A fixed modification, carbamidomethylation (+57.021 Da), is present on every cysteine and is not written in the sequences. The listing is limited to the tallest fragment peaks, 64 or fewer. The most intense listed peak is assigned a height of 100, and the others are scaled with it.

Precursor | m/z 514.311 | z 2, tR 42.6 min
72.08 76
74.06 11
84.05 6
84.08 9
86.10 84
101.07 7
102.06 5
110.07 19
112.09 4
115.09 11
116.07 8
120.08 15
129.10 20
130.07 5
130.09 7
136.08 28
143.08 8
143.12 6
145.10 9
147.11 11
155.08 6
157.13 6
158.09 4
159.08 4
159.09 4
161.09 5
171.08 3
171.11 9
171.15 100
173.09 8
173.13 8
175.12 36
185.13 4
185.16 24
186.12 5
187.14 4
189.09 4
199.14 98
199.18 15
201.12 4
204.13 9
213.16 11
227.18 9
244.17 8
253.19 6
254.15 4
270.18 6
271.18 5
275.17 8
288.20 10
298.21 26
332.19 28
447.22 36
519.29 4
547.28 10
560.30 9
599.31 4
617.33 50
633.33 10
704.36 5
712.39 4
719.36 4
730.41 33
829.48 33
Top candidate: VVVLGLN(+0.98)GAGK
Probability correct: 99%
Modifications: deamidation on N7 | Chemical formula: C46H82N12O14 | Matched intensity: 68% | Backbone bonds with an ion: 9 of 10 | Source protein: ABC transporter ATP-binding protein (FRAAL4544, Q0RH47) | Observed mass: 1026.607 Da
Ion assignments: y1+ +K 147.11 | y2+ +G 204.13 | y3+ +A 275.17 | y4+ +G 332.19 | y5+ +N(+0.98) 447.22 | y6+ +L 560.30 | y7+ +G 617.33 | y8+ +L 730.41 | y9+ +V 829.48 | b2+ +VV 199.14 | b3+ +V 298.21 | y1-H2O+ 129.10 | y1-NH3+ 130.09 | y2-H2O+ 186.12 | a2+ 171.15 | internal LG-CO 143.12 | internal LG 171.11 | internal VL-CO 185.16 | internal VL 213.16 | internal VLG 270.18 | immonium V 72.08 | immonium K-NH3 84.08 | immonium L/I 86.10

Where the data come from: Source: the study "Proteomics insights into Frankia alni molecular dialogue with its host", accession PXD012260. The biological material was derived from Frankia alni ACN14a. Experimental condition: strain: ACN14a. Proteins were proteolysed with trypsin. Instrument used: Q Exactive.